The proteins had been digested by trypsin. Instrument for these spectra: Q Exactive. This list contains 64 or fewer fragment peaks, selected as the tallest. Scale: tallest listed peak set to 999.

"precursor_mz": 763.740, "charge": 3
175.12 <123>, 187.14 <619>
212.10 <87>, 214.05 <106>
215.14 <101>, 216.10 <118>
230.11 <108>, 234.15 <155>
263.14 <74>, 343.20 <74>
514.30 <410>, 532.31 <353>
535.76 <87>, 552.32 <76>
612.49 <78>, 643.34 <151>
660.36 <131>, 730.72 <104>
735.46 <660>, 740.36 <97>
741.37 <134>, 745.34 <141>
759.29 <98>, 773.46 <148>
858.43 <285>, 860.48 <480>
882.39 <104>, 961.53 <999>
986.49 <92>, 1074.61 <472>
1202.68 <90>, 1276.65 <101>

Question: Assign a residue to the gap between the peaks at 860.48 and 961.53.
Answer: The two peaks differ by 101.05; this matches threonine (T), residue mass 101.05.

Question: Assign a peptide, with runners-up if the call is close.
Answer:
#1 SQKNESALQTQITSLQGQISK (confidence 99%)

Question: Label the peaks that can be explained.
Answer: 961.53 is y9; 187.14 is IT-CO internal; 860.48 is y8; 1074.61 is y10; 514.30 is y5-H2O; 532.31 is y5; 858.43 is b8; 234.15 is y2; 643.34 is y6-NH3; 773.46 is y7; 745.34 is b7; 660.36 is y6; 216.10 is b2; 230.11 is QT internal; 215.14 is IT internal; 986.49 is b9; 1202.68 is y11; 212.10 is QT-H2O internal; 535.76 is b10-NH3++; 343.20 is LQT internal

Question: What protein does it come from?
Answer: Styryl dye vacuolar localization protein 3 (SVL3, Q03088), residues 365 to 385.